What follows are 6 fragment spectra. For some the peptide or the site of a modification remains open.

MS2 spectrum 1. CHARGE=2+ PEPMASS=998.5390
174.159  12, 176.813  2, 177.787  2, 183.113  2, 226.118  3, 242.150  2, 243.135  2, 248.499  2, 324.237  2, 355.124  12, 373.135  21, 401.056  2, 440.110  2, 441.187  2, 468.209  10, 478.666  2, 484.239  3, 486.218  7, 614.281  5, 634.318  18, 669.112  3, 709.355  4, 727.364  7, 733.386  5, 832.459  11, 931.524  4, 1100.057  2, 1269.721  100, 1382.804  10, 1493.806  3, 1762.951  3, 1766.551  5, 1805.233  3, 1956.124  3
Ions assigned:
  226.118 internal PQ
  242.150 internal QI
  355.124 b3-H2O
  373.135 b3
  468.209 b4-H2O
  486.218 b4
  614.281 b5
  634.318 y7
  709.355 b6-H2O
  727.364 b6
  733.386 y8
  832.459 y9
  931.524 y10
  1269.721 y13
  1382.804 y14
Peptide matches:
  EDQIQLPQIVVVGSQSAGK (90%)

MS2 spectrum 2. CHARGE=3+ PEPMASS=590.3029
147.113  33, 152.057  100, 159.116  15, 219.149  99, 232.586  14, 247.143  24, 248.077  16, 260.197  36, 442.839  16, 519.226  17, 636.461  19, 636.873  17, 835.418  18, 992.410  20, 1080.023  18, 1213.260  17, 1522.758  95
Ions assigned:
  147.113 y1
  219.149 a2
  247.143 b2
  260.197 y2
  835.418 y13²⁺
  1522.758 y12
Peptide matches:
  VFMDQFREVLDELK (90%)

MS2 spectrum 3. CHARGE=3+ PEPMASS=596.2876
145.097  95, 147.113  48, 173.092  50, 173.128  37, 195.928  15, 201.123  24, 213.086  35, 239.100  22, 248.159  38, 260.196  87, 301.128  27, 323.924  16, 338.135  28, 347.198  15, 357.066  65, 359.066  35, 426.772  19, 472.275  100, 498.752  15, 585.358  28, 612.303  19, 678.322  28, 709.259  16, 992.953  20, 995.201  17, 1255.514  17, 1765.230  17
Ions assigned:
  145.097 a2
  147.113 y1
  173.092 b2
  173.128 internal TV-CO
  201.123 internal TV
  213.086 internal PD
  260.196 y2
  301.128 internal YH
  472.275 y4
  585.358 y5
  612.303 y11²⁺
Peptide matches:
  ATVEYHGVDDDLPDIK (90%)

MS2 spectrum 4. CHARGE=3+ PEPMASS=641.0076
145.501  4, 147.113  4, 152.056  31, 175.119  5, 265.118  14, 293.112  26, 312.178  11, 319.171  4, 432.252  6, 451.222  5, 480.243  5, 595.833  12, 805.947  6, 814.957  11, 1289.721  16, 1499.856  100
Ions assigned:
  175.119 y1
  265.118 a2
  293.112 b2
  595.833 y10²⁺
  805.947 y14-H2O²⁺
  814.957 y14²⁺
  1289.721 y11
  1499.856 y13
Peptide matches:
  YEEPIVTAWRPPGHIR (90%)

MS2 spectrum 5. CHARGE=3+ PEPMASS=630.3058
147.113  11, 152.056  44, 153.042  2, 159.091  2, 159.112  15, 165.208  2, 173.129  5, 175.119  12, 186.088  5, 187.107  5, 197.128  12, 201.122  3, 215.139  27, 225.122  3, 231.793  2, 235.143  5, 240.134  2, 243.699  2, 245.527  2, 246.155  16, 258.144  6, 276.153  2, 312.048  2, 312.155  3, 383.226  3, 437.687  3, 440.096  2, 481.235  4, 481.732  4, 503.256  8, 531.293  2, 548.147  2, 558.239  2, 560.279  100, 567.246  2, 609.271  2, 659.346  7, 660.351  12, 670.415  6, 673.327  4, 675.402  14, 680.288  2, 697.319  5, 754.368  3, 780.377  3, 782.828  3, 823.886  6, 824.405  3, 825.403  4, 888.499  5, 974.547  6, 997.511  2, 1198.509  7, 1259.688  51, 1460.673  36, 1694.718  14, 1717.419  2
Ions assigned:
  147.113 y1
  215.139 a2
  225.122 b2-H2O
  258.144 y2-H2O
  276.153 y2
  312.155 b3-H2O
  670.415 y6
  673.327 y12²⁺
  780.377 y14²⁺
  823.886 y15²⁺
  1460.673 y13
Peptide matches:
  EISVDSDDDDKPALLEK (90%)

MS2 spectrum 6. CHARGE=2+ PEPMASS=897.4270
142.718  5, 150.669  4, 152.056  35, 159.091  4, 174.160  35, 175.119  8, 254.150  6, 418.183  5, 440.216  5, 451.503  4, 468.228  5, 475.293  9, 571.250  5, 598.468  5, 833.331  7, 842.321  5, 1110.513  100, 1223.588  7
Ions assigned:
  254.150 internal GPV
  475.293 y4
  571.250 b6
  1110.513 y9
  1223.588 y10
Peptide matches:
  MADGPVLPDEMYTQVK (60%)

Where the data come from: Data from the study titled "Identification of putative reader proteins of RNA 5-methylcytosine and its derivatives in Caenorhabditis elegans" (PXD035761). The sample was taken from Caenorhabditis elegans. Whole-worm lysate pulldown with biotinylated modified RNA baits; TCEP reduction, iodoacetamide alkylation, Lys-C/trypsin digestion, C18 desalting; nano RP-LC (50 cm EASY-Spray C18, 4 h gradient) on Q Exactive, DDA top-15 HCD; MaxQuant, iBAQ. Proteolysis was carried out with trypsin. Acquisition instrument: Q Exactive. Fragments with a clear isotope pattern were recalculated as singly charged ions.